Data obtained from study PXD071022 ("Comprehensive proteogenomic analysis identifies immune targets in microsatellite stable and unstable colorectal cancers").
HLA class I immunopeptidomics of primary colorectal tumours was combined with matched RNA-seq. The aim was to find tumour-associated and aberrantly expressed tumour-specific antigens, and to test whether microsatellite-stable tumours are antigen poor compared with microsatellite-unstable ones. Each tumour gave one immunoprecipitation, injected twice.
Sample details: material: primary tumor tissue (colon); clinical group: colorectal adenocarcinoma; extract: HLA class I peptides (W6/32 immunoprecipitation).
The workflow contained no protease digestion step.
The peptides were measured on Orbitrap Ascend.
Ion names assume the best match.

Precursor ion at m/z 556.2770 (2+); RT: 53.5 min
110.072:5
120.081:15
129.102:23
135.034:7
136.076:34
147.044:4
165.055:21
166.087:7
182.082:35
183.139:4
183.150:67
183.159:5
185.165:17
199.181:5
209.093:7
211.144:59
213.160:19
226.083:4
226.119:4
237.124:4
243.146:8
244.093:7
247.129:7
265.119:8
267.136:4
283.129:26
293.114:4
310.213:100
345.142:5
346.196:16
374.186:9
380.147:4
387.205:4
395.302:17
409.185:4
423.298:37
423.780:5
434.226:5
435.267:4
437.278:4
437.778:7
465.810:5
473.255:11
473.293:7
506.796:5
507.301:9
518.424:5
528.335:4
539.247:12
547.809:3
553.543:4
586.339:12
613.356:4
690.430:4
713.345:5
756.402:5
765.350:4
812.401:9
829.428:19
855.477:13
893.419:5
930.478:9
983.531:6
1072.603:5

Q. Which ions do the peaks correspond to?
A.
182.082: y1
136.076: imm Y
283.129: y2
829.428: b7
346.196: a3
586.339: b5
473.255: b4
930.478: b8
374.186: b3
812.401: b7-NH3
243.146: b2
265.119: y2-H2O
345.142: int NET
226.119: b2-NH3

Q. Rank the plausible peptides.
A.
1) NKMVLNETY (confidence 99%)

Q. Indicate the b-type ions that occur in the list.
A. b2, b3, b4, b5, b7 and b8.

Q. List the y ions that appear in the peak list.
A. y1 and y2.